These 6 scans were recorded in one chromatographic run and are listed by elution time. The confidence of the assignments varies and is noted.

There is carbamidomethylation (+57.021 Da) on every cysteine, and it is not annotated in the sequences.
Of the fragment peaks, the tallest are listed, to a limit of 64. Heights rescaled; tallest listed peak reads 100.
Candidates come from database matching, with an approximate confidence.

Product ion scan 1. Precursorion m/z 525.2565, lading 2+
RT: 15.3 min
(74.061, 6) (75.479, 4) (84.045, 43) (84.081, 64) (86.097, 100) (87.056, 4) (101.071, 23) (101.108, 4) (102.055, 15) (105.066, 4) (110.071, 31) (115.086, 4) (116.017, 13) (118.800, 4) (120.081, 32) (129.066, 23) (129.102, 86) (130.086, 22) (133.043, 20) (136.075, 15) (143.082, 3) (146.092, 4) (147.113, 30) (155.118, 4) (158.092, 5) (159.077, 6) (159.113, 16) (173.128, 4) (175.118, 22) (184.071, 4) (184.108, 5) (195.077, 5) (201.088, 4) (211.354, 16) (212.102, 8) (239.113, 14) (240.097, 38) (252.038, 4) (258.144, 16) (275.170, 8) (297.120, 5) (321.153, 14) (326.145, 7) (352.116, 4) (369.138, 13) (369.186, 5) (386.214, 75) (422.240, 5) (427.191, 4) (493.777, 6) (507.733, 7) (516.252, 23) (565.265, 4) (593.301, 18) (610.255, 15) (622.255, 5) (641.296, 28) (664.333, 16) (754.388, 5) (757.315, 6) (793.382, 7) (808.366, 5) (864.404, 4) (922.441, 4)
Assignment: QQEAGNFQK
Confidence in the match: 0.95
Runners-up: none
Modified residues: none; Calculated monoisotopic mass: 1048.4938 Da; Matched intensity: 49%; Backbone bonds with an ion: 6 of 8; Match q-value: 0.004; Residues whose order the peaks leave open: G5-N6
Fragment ions: 147.11 -> y1, 275.17 -> y2, 422.24 -> y3, 593.30 -> y5, 664.33 -> y6, 793.38 -> y7, 129.10 -> y1-H2O, 130.09 -> y1-NH3, 258.14 -> y2-NH3, 239.11 -> b2-H2O, 240.10 -> b2-NH3, 369.14 -> b3-NH3, 610.26 -> b6-H2O, 757.32 -> b7-H2O, 101.07 -> a1, 516.25 -> p-H2O^2, 84.05 -> imm. E-H2O, 84.08 -> imm. K-NH3, 87.06 -> imm. N, 101.11 -> imm. K, 102.06 -> imm. E, 120.08 -> imm. F

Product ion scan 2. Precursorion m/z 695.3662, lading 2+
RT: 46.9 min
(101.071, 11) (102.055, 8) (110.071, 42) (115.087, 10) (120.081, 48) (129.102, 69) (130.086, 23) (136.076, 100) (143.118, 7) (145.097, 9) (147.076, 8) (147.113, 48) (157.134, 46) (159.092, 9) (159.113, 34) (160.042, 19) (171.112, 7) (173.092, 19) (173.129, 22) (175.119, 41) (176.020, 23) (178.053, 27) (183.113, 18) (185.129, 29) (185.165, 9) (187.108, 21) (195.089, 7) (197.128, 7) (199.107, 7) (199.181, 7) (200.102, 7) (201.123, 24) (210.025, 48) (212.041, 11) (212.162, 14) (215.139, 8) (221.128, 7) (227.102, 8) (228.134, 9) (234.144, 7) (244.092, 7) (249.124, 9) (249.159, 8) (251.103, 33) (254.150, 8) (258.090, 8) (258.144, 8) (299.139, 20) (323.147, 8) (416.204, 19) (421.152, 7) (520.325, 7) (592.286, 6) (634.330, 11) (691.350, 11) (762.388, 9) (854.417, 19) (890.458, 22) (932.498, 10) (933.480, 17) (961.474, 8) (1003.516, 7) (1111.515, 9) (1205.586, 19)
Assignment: ALSDAGLQASELSK
Confidence in the match: 0.80
Runners-up: none
Fragment ions: 147.11 -> y1, 234.14 -> y2, 634.33 -> y6, 762.39 -> y7, 932.50 -> y9, 1003.52 -> y10, 1205.59 -> y12, 185.13 -> b2, 129.10 -> y1-H2O, 130.09 -> y1-NH3, 254.15 -> b3-H2O, 157.13 -> a2, 101.07 -> imm. Q, 102.06 -> imm. E

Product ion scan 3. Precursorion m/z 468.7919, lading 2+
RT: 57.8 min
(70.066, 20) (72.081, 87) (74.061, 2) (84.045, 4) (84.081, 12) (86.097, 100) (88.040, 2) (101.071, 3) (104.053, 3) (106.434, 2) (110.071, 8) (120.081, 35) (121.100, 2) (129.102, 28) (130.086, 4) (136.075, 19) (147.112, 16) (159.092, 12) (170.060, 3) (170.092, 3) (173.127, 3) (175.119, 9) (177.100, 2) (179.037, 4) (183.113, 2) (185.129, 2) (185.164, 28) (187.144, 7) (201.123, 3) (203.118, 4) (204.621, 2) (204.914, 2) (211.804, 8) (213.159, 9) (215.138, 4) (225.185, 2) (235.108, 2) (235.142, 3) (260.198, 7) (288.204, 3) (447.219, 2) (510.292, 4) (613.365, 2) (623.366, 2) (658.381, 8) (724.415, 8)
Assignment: VLTLSYLK
Confidence in the match: 0.75
Runners-up: none
Fragment ions: 147.11 -> y1, 260.20 -> y2, 510.29 -> y4, 623.37 -> y5, 724.42 -> y6, 213.16 -> b2, 129.10 -> y1-H2O, 130.09 -> y1-NH3, 185.16 -> a2, 173.13 -> LS-CO internal, 183.11 -> LS-H2O internal, 187.14 -> LT-CO internal, 201.12 -> LS internal, 215.14 -> LT internal, 72.08 -> imm. V, 74.06 -> imm. T, 84.08 -> imm. K-NH3, 86.10 -> imm. L/I, 136.08 -> imm. Y

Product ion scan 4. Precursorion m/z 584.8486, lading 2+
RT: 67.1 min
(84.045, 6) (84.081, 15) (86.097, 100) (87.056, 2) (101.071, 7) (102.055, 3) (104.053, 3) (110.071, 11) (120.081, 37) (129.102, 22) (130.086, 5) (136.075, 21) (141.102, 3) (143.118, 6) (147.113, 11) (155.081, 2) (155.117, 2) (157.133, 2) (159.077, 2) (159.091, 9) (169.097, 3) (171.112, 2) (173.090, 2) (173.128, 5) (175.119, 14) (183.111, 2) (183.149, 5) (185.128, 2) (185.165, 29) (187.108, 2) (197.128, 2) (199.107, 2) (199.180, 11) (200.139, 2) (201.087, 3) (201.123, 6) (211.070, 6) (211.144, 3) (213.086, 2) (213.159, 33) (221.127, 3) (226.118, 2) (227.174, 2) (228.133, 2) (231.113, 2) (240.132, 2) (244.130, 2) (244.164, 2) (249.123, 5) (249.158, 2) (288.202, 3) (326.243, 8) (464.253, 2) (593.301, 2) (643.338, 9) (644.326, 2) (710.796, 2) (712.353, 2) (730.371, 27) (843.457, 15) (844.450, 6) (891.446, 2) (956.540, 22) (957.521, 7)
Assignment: IVLISPEELR
Confidence in the match: 0.85
Runners-up: none
Modified residues: none; Calculated monoisotopic mass: 1167.6863 Da; Matched intensity: 55%; Backbone bonds with an ion: 6 of 9; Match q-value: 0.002; Residues whose order the peaks leave open: I1-V2, P6-E8
Fragment ions: 175.12 -> y1, 288.20 -> y2, 643.34 -> y5, 730.37 -> y6, 843.46 -> y7, 956.54 -> y8, 213.16 -> b2, 326.24 -> b3, 185.17 -> a2, 173.13 -> IS-CO internal, 183.11 -> IS-H2O internal, 199.18 -> LI-CO internal, 201.12 -> IS internal, 227.17 -> LI internal, 84.05 -> imm. E-H2O, 86.10 -> imm. L/I, 102.06 -> imm. E

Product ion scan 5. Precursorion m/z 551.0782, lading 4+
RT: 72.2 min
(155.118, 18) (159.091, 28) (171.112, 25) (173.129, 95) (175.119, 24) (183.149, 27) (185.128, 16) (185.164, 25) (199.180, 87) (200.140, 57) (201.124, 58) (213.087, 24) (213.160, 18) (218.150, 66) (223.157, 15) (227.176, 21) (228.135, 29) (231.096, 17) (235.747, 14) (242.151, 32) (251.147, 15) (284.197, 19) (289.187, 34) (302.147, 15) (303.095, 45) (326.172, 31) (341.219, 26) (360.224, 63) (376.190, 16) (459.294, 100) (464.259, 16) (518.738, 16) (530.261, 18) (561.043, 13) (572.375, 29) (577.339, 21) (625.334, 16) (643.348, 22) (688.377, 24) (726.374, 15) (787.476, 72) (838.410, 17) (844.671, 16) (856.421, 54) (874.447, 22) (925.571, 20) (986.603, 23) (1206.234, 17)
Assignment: IINIHTIKPLDEELIVAAAK
Confidence in the match: 0.90
Runners-up: none
Modified residues: none; Calculated monoisotopic mass: 2200.2831 Da; Matched intensity: 47%; Backbone bonds with an ion: 7 of 19; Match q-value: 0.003; Residues whose order the peaks leave open: I4-L14, A19-K20
Fragment ions: 218.15 -> y2, 289.19 -> y3, 360.22 -> y4, 459.29 -> y5, 572.38 -> y6, 227.18 -> b2, 341.22 -> b3, 200.14 -> y2-H2O, 201.12 -> y2-NH3, 787.48 -> b7-H2O, 199.18 -> a2, 242.15 -> VAA internal, 284.20 -> IVA internal, 326.17 -> PLD internal

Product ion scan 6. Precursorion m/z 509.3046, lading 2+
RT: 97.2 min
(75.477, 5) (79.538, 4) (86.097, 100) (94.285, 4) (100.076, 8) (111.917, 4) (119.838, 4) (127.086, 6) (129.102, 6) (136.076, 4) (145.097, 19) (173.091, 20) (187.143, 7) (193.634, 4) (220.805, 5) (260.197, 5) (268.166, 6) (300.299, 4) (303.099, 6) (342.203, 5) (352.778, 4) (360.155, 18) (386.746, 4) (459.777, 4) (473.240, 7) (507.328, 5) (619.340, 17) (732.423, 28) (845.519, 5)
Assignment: ATILDMLLK
Confidence in the match: 0.80
Runners-up: none
Fragment ions: 260.20 -> y2, 619.34 -> y5, 732.42 -> y6, 845.52 -> y7, 173.09 -> b2, 129.10 -> y1-H2O, 268.17 -> b3-H2O, 145.10 -> a2, 342.20 -> ILD internal, 360.16 -> LDM internal, 473.24 -> ILDM internal, 86.10 -> imm. L/I

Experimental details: The protease here was trypsin. The experiment used Q Exactive HF as its mass spectrometer.